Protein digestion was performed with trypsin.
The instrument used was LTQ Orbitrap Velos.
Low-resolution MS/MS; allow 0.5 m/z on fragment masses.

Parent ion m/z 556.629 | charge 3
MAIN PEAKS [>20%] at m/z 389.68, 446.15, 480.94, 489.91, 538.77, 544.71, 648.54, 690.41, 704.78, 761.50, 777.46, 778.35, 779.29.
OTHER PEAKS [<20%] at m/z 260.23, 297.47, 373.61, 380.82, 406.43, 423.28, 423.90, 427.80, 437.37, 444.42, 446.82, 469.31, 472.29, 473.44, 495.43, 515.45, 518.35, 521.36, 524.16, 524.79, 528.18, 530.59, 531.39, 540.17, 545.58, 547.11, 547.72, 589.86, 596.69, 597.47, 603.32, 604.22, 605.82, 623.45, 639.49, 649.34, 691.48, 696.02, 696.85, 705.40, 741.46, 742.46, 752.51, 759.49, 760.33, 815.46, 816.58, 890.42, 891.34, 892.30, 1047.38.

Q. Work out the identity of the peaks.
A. {"260.23": "y2", "389.68": "y7++ or b6++", "423.28": "b3", "437.37": "b7-H2O++ or y8-NH3++", "446.15": "b7++ or y8++", "472.29": "y4", "473.44": "y4 iso1", "480.94": "b8-H2O++", "489.91": "b8++", "524.16": "b9-H2O++", "589.86": "b10-H2O++", "603.32": "y5", "604.22": "y5 iso1", "623.45": "y11++", "648.54": "b11++", "690.41": "y6", "691.48": "y6 iso1", "696.02": "b12-H2O++", "704.78": "b12++", "752.51": "b13-H2O++", "760.33": "b6-H2O", "761.50": "b13++", "777.46": "y7", "778.35": "b6", "779.29": "b6 iso1", "890.42": "y8", "891.34": "b7", "892.30": "b7 iso1"}

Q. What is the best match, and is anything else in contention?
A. QFFPEEISSMVLIK (confidence 0.99)

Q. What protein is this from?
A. Heat shock 70 kDa protein cognate 4 (hsp70, Q45XA6), residues 113 to 126.

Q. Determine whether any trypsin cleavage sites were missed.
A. No.

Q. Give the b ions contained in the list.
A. b3, b6, b7, b8, b11, b12 and b13.